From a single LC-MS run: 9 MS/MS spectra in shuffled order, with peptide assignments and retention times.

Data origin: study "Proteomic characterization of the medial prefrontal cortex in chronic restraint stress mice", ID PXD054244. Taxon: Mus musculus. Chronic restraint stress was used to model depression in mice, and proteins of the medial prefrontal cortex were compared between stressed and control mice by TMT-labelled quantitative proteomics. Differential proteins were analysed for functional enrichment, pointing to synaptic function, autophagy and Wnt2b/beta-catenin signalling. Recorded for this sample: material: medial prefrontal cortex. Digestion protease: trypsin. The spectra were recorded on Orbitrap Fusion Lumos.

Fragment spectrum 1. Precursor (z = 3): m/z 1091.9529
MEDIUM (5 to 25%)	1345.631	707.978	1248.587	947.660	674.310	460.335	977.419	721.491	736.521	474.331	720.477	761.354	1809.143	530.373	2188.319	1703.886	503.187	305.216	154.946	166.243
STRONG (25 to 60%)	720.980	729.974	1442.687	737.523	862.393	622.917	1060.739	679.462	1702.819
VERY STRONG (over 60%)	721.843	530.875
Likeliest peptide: (tmtpro)-K(tmtpro)PLLPSLTLPYPPTGLDTSPGESER, probability 0.99
Fragment matches: {"y6": 674.310, "y7": 761.354, "y8": 862.393, "y9": 977.419, "y12": 1248.587, "y13": 1345.631, "y14": 1442.687, "y14++": 721.843, "y16": 1702.819, "b1": 737.523, "b3": 947.660, "b3++": 474.331, "b4": 1060.739, "b4++": 530.875, "b6++": 622.917, "b7++": 679.462, "b8++": 729.974, "b8-H2O++": 720.980, "tag ion": 305.216}
tR = 51.0 min

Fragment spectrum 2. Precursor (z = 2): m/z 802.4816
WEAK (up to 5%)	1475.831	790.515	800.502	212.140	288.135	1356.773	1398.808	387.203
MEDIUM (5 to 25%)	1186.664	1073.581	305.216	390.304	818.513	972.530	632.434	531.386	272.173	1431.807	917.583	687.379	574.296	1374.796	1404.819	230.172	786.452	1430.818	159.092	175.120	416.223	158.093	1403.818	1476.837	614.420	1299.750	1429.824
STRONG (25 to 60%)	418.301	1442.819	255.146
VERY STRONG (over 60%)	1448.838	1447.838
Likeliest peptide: (tmtpro)-LLTWVIGTGSPR, probability 0.99
Fragment matches: {"y1": 175.120, "y2": 272.173, "y4": 416.223, "y6": 574.296, "y7": 687.379, "y8": 786.452, "y9": 972.530, "y10": 1073.581, "y11": 1186.664, "b1": 418.301, "b2": 531.386, "b3": 632.434, "b4": 818.513, "b5": 917.583, "y1-NH3": 158.093, "y2-NH3": 255.146, "b3-H2O": 614.420, "b4-H2O": 800.502, "a1": 390.304, "a4": 790.515, "int TW": 288.135, "int TWV": 387.203, "immonium W": 159.092, "tag ion": 305.216}
tR = 57.6 min

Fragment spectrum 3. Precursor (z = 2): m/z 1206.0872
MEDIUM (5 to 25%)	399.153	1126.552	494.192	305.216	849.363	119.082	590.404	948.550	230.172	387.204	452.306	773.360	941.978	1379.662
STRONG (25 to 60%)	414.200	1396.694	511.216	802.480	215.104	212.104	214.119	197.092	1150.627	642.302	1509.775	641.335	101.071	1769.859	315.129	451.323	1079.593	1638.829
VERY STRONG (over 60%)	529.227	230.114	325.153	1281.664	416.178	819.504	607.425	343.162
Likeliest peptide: (ac)-ATQADLMELDMAMEPDRK(tmtpro), probability 0.99
Fragment matches: {"y1": 451.323, "y2": 607.425, "y4": 819.504, "y5": 948.550, "y6": 1079.593, "y7": 1150.627, "y8": 1281.664, "y9": 1396.694, "y10": 1509.775, "y11": 1638.829, "y12": 1769.859, "y13++": 941.978, "b2": 215.104, "b3": 343.162, "b4": 414.200, "b5": 529.227, "b6": 642.302, "b7": 773.360, "y2-NH3": 590.404, "y4-NH3": 802.480, "y9-NH3": 1379.662, "b2-H2O": 197.092, "b3-H2O": 325.153, "b5-H2O": 511.216, "int TQ-H2O": 212.104, "int TQ": 230.114, "int QAD": 315.129, "int TQAD": 416.178, "immonium Q": 101.071, "tag ion": 305.216}
tR = 51.6 min

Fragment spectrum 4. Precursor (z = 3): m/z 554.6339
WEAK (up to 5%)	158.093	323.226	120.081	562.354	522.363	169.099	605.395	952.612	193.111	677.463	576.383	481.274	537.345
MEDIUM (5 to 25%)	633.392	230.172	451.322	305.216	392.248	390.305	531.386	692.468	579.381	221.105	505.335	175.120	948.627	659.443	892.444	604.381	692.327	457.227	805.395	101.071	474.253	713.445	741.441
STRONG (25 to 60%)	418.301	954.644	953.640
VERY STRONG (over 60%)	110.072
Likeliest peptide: (tmtpro)-SIQHSISMPAMR, probability 0.99
Fragment matches: {"y1": 175.120, "y4": 474.253, "y6": 692.327, "y8": 892.444, "b1": 392.248, "b2": 505.335, "b3": 633.392, "y1-NH3": 158.093, "y4-NH3": 457.227, "a3": 605.395, "immonium Q": 101.071, "immonium H": 110.072, "tag ion": 305.216}
tR = 31.0 min

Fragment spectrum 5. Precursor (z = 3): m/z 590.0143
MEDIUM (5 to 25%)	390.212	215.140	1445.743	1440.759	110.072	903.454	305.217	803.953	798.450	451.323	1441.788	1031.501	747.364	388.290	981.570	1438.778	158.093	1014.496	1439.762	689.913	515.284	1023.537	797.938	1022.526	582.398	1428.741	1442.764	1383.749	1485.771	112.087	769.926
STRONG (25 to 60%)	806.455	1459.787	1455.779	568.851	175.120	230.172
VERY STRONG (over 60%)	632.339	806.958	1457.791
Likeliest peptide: (tmtpro)-K(tmtpro)QGVDLEQSR, probability 0.99
Fragment matches: {"y1": 175.120, "y3": 390.212, "y5": 632.339, "y6": 747.364, "y8": 903.454, "y9": 1031.501, "b5++": 568.851, "b7++": 689.913, "y1-NH3": 158.093, "y9-NH3": 1014.496, "immonium R-NH3": 112.087, "tag ion": 305.217}
tR = 23.8 min

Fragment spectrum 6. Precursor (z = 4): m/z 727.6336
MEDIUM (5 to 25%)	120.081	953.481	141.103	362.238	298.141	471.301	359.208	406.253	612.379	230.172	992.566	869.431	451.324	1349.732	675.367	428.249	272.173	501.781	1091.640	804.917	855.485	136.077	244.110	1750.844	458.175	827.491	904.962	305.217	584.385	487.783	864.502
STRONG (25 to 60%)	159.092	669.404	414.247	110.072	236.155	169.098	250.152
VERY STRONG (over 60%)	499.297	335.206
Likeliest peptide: (tmtpro)-GHIGWFPAEC(cam)VEEVQC(cam)K(tmtpro)PR, probability 0.99
Fragment matches: {"y2": 272.173, "y4": 864.502, "y5": 992.566, "y6": 1091.640, "y8": 1349.732, "y8++": 675.367, "y10++": 804.917, "y11++": 869.431, "y12++": 904.962, "y13++": 953.481, "b1": 362.238, "b2": 499.297, "b2++": 250.152, "b3": 612.379, "b4": 669.404, "b4++": 335.206, "b5": 855.485, "b5++": 428.249, "b6++": 501.781, "a2": 471.301, "a3": 584.385, "a5": 827.491, "int PA-CO": 141.103, "int PA": 169.098, "int GW": 244.110, "int PAE": 298.141, "int PAEC(cam)": 458.175, "immonium H": 110.072, "immonium F": 120.081, "immonium W": 159.092, "tag ion": 305.217}
tR = 39.4 min

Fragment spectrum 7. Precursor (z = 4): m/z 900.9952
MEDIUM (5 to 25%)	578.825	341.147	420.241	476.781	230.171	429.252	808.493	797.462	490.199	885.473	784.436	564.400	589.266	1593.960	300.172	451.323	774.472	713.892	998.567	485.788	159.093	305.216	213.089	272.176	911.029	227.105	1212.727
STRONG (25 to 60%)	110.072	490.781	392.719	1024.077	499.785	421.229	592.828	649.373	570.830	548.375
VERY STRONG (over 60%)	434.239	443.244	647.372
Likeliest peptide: (tmtpro)-NIDHTLWLEQPENIATC(cam)IALRPYPK(tmtpro), probability 0.99
Fragment matches: {"y1": 451.323, "y2": 548.375, "y4": 808.493, "y11++": 797.462, "y13++": 911.029, "y15++": 1024.077, "b3": 647.372, "b4": 784.436, "b4++": 392.719, "b5": 885.473, "b5++": 443.244, "b6": 998.567, "b6++": 499.785, "b7++": 592.828, "b8++": 649.373, "b9++": 713.892, "b5-H2O++": 434.239, "b6-H2O++": 490.781, "int PE": 227.105, "int LW-CO": 272.176, "int LW": 300.172, "int PEN": 341.147, "immonium H": 110.072, "immonium W": 159.093, "tag ion": 305.216}
tR = 50.6 min

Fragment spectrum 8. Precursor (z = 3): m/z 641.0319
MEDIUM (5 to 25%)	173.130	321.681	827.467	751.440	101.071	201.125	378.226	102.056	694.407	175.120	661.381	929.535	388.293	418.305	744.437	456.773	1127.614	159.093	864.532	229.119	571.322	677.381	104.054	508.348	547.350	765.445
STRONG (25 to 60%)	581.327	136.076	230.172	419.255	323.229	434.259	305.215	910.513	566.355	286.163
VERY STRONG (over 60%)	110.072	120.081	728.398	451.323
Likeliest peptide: (tmtpro)-EFFVTVEAQDK(tmtpro), probability 0.90
Fragment matches: {"y1": 451.323, "y2": 566.355, "y3": 694.407, "y4": 765.445, "b1": 434.259, "b2": 581.327, "b3": 728.398, "b4": 827.467, "y3-NH3": 677.381, "b5-H2O": 910.513, "int VT-CO": 173.130, "int VT": 201.125, "int VE": 229.119, "immonium Q": 101.071, "immonium E": 102.056, "immonium F": 120.081, "tag ion": 305.215}
tR = 45.7 min

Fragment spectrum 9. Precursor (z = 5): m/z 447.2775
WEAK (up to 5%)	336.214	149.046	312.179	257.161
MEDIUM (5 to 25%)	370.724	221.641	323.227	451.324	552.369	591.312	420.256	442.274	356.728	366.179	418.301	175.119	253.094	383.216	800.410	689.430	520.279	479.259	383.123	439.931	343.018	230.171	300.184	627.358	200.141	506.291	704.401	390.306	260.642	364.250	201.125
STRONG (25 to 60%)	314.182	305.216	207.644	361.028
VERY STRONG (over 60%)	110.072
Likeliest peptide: (tmtpro)-HANIVLLHDIIHTK(tmtpro), probability 0.99
Fragment matches: {"y1": 451.324, "y2": 552.369, "y3": 689.430, "b1": 442.274, "b1++": 221.641, "b2++": 257.161, "b3": 627.358, "b3++": 314.182, "b4++": 370.724, "b5++": 420.256, "b9+++": 439.931, "y3-H2O++": 336.214, "int HD": 253.094, "int LHD": 366.179, "immonium H": 110.072, "tag ion": 305.216}
tR = 37.1 min